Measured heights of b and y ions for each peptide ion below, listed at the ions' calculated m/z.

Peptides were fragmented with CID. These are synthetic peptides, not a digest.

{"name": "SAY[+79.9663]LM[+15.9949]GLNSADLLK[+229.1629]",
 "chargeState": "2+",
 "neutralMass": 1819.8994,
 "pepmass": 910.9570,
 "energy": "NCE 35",
 "peaks": [[376.276, 100, "y1"], [402.106, 19, "b3"], [489.360, 42, "y2"], [495.295, 1, "y7 2+"], [515.190, 14, "b4"], [551.837, 2, "y8 2+"], [580.348, 1, "y9 2+"], [602.444, 41, "y3"], [653.866, 5, "y10 2+"], [662.226, 23, "b5"], [710.408, 20, "y11 2+"], [717.471, 39, "y4"], [719.247, 10, "b6"], [788.508, 27, "y5"], [831.922, 32, "y12 2+"], [832.331, 59, "b7"], [867.441, 19, "y13 2+"], [875.540, 63, "y6"], [946.374, 16, "b8"], [989.583, 81, "y7"], [1033.406, 8, "b9"], [1102.667, 12, "y8"], [1104.443, 12, "b10"], [1159.688, 60, "y9"], [1219.470, 18, "b11"], [1306.724, 26, "y10"], [1332.554, 11, "b12"], [1419.808, 8, "y11"], [1445.638, 28, "b13"], [1662.838, 2, "y12"]]}

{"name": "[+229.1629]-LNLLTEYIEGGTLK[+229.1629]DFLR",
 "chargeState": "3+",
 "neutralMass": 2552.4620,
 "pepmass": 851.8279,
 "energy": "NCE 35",
 "peaks": [[343.254, 10, "b1"], [435.271, 37, "y3"], [457.297, 8, "b2"], [510.824, 2, "y6 2+"], [550.298, 4, "y4"], [561.348, 5, "y7 2+"], [570.381, 12, "b3"], [589.858, 10, "y8 2+"], [618.369, 31, "y9 2+"], [682.890, 5, "y10 2+"], [683.465, 18, "b4"], [739.432, 10, "y11 2+"], [784.513, 8, "b5"], [820.964, 27, "y12 2+"], [885.485, 14, "y13 2+"], [907.556, 3, "y5"], [913.556, 29, "b6"], [936.009, 13, "y14 2+"], [992.551, 11, "y15 2+"], [1002.593, 9, "b14 2+"], [1020.640, 3, "y6"], [1049.093, 8, "y16 2+"], [1060.106, 100, "b15 2+"], [1076.619, 17, "b7"], [1106.115, 27, "y17 2+"], [1121.688, 2, "y7"], [1133.640, 10, "b16 2+"], [1178.709, 6, "y8"], [1189.703, 26, "b8"], [1235.731, 13, "y9"], [1318.746, 10, "b9"], [1364.774, 11, "y10"], [1375.767, 1, "b10"], [1432.788, 2, "b11"], [1477.858, 3, "y11"], [1769.964, 1, "y13"], [1871.011, 1, "y14"]]}

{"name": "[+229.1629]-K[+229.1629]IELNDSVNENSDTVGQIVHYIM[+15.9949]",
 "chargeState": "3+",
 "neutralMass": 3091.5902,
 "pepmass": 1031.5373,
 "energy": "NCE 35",
 "peaks": [[396.210, 4, "y6 2+"], [415.281, 7, "b3 2+"], [442.201, 4, "y3"], [471.823, 4, "b4 2+"], [528.845, 7, "b5 2+"], [579.260, 16, "y4"], [586.358, 70, "b6 2+"], [587.428, 14, "b1"], [629.874, 18, "b7 2+"], [678.328, 9, "y5"], [679.408, 14, "b8 2+"], [700.512, 11, "b2"], [736.430, 30, "b9 2+"], [791.412, 9, "y6"], [800.951, 23, "b10 2+"], [811.380, 7, "y14 2+"], [829.555, 9, "b3"], [857.972, 18, "b11 2+"], [868.401, 4, "y15 2+"], [901.488, 20, "b12 2+"], [917.936, 4, "y16 2+"], [919.471, 5, "y7"], [942.639, 9, "b4"], [959.002, 36, "b13 2+"], [961.452, 9, "y17 2+"], [976.492, 100, "y8"], [1009.526, 9, "b14 2+"], [1056.682, 5, "b5"], [1059.060, 29, "b15 2+"], [1075.560, 7, "y9"], [1087.571, 14, "b16 2+"], [1151.600, 36, "b17 2+"], [1171.709, 14, "b6"], [1176.608, 12, "y10"], [1197.050, 2, "y21 2+"], [1208.142, 36, "b18 2+"], [1257.676, 41, "b19 2+"], [1258.741, 25, "b7"], [1291.635, 5, "y11"], [1326.206, 11, "b20 2+"], [1357.809, 12, "b8"], [1378.667, 5, "y12"], [1407.737, 7, "b21 2+"], [1464.279, 9, "b22 2+"], [1471.852, 4, "b9"], [1492.710, 5, "y13"], [1600.895, 4, "b10"], [1621.753, 2, "y14"], [1735.796, 4, "y15"], [1921.896, 2, "y17"]]}